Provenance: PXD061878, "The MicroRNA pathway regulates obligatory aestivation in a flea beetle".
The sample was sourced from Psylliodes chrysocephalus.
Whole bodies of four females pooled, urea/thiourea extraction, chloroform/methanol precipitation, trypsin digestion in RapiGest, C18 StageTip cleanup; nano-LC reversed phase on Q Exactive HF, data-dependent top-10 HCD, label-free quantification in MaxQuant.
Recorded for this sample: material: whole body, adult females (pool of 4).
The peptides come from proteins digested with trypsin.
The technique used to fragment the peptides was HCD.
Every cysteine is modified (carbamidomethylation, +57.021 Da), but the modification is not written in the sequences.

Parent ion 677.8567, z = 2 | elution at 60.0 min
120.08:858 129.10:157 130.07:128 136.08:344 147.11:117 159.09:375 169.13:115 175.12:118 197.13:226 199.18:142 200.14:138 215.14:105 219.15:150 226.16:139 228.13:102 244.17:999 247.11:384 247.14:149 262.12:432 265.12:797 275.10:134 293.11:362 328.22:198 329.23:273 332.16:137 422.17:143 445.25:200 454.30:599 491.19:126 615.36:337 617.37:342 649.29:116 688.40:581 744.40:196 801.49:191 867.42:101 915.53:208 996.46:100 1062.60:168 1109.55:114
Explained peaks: Imm-F 120.08, y1-H2O 129.10, Imm-Y 136.08, y1 147.11, int(NI-CO) 200.14, y2-H2O 226.16, int(NI) 228.13, y2 244.17, int(FN) 262.12, a2 265.12, b2-H2O 275.10, b2 293.11, int(AYP) 332.16, b3-H2O 422.17, y4 454.30, y5 617.37, b5-H2O 649.29, y6 688.40, y7 801.49, y8 915.53, y9 1062.60
Plausible peptides: {"EYFNIAYPLPK": "99%"}
Monoisotopic mass: 1353.6969 Da | Error: +1.4 ppm | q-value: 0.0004 | Neutral mass: 1353.699 Da